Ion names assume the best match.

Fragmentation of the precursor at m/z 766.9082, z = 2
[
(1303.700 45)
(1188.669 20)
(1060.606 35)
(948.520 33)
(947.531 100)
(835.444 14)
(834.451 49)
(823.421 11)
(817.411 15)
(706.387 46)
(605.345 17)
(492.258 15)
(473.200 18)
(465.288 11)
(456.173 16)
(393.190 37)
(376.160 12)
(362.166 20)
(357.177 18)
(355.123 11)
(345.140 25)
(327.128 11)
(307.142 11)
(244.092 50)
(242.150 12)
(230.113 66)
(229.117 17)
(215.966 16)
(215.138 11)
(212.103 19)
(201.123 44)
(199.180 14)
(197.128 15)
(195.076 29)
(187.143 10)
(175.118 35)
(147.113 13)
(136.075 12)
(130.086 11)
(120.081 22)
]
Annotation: 175.118 (y1) | 187.143 (internal TL-CO) | 197.128 (internal TL-H2O) | 212.103 (b2-H2O) | 215.138 (internal TL) | 230.113 (b2) | 242.150 (internal QI) | 244.092 (internal QD) | 327.128 (b3-H2O) | 345.140 (b3) | 357.177 (internal DQI) | 376.160 (y3-NH3) | 393.190 (y3) | 456.173 (b4-NH3) | 473.200 (b4) | 492.258 (y4) | 605.345 (y5) | 706.387 (y6) | 817.411 (y7-NH3) | 834.451 (y7) | 947.531 (y8) | 1060.606 (y9) | 1188.669 (y10) | 1303.700 (y11)
Possible sequences:
- TQDQILQTLVSMR: 99%
Precursor mass error: -0.6 ppm; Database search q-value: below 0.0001; Protein: Flagellar hook protein FlgE (flgE, B4EYN6); Protein's organism: Proteus mirabilis; Precursor neutral mass: 1531.802 Da; Order not shown by the fragments: T1-Q2, S11-M12

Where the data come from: Species listed for the study: Candida albicans and Proteus mirabilis HI4320. Conditions of this sample: strain: HI4320; medium: KBM cell culture medium; treatment: none (unconditioned medium); time: 5 h. Protease: trypsin. Instrument used: Q Exactive HF.